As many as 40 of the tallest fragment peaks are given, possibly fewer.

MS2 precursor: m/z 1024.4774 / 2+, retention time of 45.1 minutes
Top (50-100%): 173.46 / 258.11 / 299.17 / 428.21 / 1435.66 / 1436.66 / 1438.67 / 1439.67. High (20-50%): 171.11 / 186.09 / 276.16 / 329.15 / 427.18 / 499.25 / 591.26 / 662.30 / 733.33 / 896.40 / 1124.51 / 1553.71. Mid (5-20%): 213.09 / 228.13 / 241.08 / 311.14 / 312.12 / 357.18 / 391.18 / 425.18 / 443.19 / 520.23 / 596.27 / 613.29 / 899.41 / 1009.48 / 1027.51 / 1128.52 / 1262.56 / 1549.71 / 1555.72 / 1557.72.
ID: AVQEANPDVDIYAAAEDEK
Certainty: secure
Modifications: none; Share of listed intensity explained: 73%; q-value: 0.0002
Assigned peaks:
171.11 → b2
186.09 → int(AN)
213.09 → int(PD)
228.13 → int(VQ)
258.11 → int(QE)
276.16 → y2
299.17 → b3
311.14 → int(QEA-H2O)
329.15 → int(QEA)
357.18 → int(VQE)
391.18 → y3
427.18 → int(PDVD)
428.21 → b4
443.19 → int(QEAN)
499.25 → b5
520.23 → y4
591.26 → y5
613.29 → b6
662.30 → y6
733.33 → y7
896.40 → y8
1009.48 → y9
1124.51 → y10
1435.66 → y13
1436.66 → y13 iso1
1439.67 → b14-H2O
1549.71 → y14

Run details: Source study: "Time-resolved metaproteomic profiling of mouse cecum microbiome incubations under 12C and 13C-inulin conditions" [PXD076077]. Enzyme used for proteolysis: trypsin. These are HCD spectra acquired on Orbitrap Fusion.